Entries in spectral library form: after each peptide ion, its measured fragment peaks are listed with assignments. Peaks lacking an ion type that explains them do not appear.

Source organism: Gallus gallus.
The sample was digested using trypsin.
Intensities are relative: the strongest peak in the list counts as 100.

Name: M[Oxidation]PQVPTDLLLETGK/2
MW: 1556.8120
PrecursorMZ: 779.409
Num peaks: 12
147.111 86 y1
181.092 21 b2-CH4SO
204.130 39 y2
245.091 27 b2
305.178 33 y3
373.143 100 b3
427.212 71 PTDL internal
434.230 27 y4
472.220 28 b4
540.298 42 PTDLL internal
543.799 36 y10 2+
1086.590 67 y10
Conf.: probable, 95%